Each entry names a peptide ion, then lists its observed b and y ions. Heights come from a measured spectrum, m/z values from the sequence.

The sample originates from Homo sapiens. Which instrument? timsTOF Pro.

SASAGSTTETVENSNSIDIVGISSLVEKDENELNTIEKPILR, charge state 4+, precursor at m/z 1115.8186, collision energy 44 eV
288.203	100	y2
461.199	88	b6
498.340	74	y4
562.247	52	b7
792.337	86	b9
893.385	54	b10
1020.552	55	y17++
1164.126	90	y20++
1249.179	41	y22++
1412.769	30	y25++

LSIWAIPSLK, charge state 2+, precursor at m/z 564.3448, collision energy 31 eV
444.282	27	y4
557.366	71	y5
571.324	82	b5
628.403	100	y6
781.461	67	b7
814.482	99	y7
927.566	48	y8
1014.598	25	y9

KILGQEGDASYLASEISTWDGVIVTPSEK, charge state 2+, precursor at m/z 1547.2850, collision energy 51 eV
363.187	100	y3
460.240	79	y4
561.288	73	y5
660.356	89	y6
669.393	56	b6
726.414	49	b7
773.440	27	y7
929.530	99	y9
1162.574	57	b11
1230.636	43	y11
1275.658	54	b12

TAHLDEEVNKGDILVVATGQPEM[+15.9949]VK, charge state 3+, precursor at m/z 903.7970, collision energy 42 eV
310.151	36	b3
310.160	43	y5++
374.189	28	y6++
393.217	20	y3
423.235	21	b4
522.259	10	y4
538.262	37	b5
538.276	32	y10++
569.280	21	b10++
587.810	10	y11++
597.791	13	b11++
619.312	100	y5
655.305	44	b12++
667.305	27	b6
711.847	47	b13++
747.371	33	y6
758.408	13	y14++
768.389	62	b14++
796.347	41	b7
804.392	41	y7
817.923	33	b15++
850.966	18	y16++
867.457	30	b16++
895.416	24	b8
902.976	54	b17++
905.440	24	y8
907.988	15	y17++
953.499	29	b18++
957.522	18	y18++
976.477	26	y9
1009.458	4	b9
1022.043	15	y19++
1046.039	19	b20++
1075.545	22	y10
1094.566	17	b21++
1144.078	18	y21++
1174.614	17	y11
1200.620	15	y22++
1232.605	34	b23++
1269.149	19	y23++
1287.698	23	y12
1309.602	15	b12
1400.782	20	y13
1422.686	13	b13
1634.838	4	b15

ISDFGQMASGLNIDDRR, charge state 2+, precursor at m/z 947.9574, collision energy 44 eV
316.150	100	b3
331.220	81	y2
446.247	68	y3
520.240	83	b5
779.339	44	b7
788.401	41	y6
850.376	17	b8
1045.538	36	y9
1449.668	43	b14

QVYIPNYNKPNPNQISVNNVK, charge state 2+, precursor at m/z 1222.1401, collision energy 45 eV
391.198	100	b3
474.267	94	y4
504.282	89	b4
660.367	38	y6
992.484	65	b8
1112.606	17	y10
1226.649	32	y11
1323.702	48	y12
1331.674	83	b11

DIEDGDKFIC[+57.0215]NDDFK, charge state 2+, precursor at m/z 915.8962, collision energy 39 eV
294.181	79	y2
409.208	100	y3
473.188	33	b4
638.278	60	y5
645.236	46	b6
798.309	59	y6
911.393	46	y7
1033.484	25	b9
1058.461	40	y8
1301.583	12	y10
1473.631	24	y12
1684.680	23	b14

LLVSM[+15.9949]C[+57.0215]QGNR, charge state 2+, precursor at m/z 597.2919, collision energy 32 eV
227.175	46	b2
289.162	42	y2
326.244	41	b3
346.183	29	y3
413.276	39	b4
474.242	45	y4
560.311	40	b5
634.273	38	y5
781.308	34	y6
848.400	60	b7
868.340	100	y7
905.422	46	b8
967.408	49	y8
1080.492	33	y9

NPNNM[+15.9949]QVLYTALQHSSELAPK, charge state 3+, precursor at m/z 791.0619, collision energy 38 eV
212.103	44	b2
244.166	50	y2
315.203	35	y3
326.146	27	b3
428.287	35	y4
434.730	39	y8++
440.189	36	b4
498.759	32	y9++
555.301	51	y10++
557.329	23	y5
587.224	22	b5
590.820	61	y11++
641.344	51	y12++
644.361	20	y6
715.283	32	b6
722.875	100	y13++
731.393	36	y7
779.417	33	y14++
814.351	34	b7
820.896	18	b14++
828.951	30	y15++
864.412	53	b15++
868.452	15	y8
892.981	25	y16++
927.435	6	b8
966.498	8	y17++
996.511	7	y9
1023.520	21	y18++
1028.991	32	b18++
1064.510	29	b19++
1080.541	33	y19++
1090.499	7	b9
1109.595	25	y10
1180.632	6	y11
1281.680	18	y12